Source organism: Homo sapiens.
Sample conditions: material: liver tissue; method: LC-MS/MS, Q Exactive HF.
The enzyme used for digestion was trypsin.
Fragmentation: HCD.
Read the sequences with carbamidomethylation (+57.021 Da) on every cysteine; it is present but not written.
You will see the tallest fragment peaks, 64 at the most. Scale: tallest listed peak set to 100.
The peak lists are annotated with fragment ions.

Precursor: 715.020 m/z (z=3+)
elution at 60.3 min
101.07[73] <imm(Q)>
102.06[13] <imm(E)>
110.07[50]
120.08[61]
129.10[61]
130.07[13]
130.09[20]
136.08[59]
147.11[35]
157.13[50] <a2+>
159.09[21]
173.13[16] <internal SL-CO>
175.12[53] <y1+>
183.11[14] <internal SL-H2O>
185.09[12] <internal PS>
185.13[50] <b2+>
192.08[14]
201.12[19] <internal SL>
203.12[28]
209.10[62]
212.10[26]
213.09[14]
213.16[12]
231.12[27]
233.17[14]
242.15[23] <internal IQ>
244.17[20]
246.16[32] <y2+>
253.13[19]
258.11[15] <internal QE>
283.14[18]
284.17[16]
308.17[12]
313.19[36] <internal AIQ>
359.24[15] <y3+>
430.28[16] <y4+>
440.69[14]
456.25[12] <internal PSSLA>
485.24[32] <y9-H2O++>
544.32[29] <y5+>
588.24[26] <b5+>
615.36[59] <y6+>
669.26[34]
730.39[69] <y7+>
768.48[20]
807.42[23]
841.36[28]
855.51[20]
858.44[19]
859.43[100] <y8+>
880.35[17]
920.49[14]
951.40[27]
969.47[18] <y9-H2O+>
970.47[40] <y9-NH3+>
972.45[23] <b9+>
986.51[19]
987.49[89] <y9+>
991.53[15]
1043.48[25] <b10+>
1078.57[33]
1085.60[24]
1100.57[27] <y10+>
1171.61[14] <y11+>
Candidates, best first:
1. IADQCPSSLAIQEN[Deamidated]ANALAR (confident)
Modifications: deamidation on N14 | Formula: C88H147N27O33S | Explained intensity: 52% | Bonds covered: 13 of 19 | Protein: Fructose-bisphosphate aldolase B (ALDOB, P05062) | Protein's organism: Homo sapiens
Another precursor seems to contribute: AHVDDMPNALSALSDLHAHK (3+, m/z 714.68): y1+ 147.11, b2+ 209.10, y2+ 284.17, b3+ 308.17, b6+ 669.26, y7+ 807.42, b9+ 951.40, y9+ 991.53, y10+ 1078.57